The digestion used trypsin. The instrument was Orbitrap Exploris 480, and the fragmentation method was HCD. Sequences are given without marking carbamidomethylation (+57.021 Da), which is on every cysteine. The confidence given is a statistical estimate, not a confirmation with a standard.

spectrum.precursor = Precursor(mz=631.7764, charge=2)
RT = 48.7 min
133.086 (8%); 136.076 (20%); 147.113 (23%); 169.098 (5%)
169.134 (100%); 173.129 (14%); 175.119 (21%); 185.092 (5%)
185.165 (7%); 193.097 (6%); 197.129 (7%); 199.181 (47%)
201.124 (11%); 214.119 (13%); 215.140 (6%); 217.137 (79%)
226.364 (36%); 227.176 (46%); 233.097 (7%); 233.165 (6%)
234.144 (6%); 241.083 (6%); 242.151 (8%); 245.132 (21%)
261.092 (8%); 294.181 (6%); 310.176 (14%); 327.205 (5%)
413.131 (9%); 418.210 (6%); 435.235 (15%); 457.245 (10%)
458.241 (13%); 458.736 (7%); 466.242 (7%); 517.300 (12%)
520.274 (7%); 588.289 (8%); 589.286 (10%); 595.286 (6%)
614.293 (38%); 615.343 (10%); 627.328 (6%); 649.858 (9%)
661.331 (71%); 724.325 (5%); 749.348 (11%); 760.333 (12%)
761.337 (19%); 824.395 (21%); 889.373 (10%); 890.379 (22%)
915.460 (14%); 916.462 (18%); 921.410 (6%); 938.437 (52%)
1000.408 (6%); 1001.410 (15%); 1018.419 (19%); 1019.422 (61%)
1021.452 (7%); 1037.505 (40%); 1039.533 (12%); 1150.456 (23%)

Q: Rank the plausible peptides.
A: {"LMEEGDMFYK": "almost certain"}

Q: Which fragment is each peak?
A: y_1 at 147.113; y_2 at 310.176; y_3 at 457.245; y_4 at 588.289; y_6 at 760.333; y_7 at 889.373; y_8 at 1018.419; b_2 at 245.132; y_8-H2O at 1000.408; a_2 at 217.137; imm(Y) at 136.076

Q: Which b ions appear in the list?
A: b2.

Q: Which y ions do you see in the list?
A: y1, y2, y3, y4, y6, y7 and y8.